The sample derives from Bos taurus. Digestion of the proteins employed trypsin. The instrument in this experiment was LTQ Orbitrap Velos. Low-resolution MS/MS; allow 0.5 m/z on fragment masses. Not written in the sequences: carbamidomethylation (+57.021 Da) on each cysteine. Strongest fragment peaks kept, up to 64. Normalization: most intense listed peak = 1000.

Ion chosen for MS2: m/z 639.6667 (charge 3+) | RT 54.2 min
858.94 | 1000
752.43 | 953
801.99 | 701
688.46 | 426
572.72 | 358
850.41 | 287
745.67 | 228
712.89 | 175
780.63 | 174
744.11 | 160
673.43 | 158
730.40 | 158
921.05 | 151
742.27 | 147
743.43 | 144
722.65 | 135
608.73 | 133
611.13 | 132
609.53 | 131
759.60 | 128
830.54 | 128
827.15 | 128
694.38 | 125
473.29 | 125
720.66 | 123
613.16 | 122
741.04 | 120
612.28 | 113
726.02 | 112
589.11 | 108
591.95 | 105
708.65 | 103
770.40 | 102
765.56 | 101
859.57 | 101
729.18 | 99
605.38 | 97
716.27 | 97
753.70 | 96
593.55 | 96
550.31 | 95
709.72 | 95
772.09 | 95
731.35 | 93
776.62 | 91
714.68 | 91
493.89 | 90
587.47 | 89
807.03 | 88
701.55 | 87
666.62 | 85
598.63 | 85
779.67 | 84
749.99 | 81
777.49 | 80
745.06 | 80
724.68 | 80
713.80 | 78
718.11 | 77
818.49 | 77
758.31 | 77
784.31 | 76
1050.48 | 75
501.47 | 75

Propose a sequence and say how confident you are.
SLNVQEM(ox)LREEVLNAR - 0.99

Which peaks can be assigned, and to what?
473.29 = y4, 572.72 = y5, 701.55 = y6, 830.54 = y7, 493.89 = y8 2+, 550.31 = y9 2+, 688.46 = y11 2+, 752.43 = y12 2+, 801.99 = y13 2+, 858.94 = y14 2+, 818.49 = b7, 673.43 = b11 2+, 779.67 = b13 2+

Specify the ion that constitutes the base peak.
m/z 858.94 is y14 2+: the last 14 residues (NVQEMLREEVLNAR), charge 2+.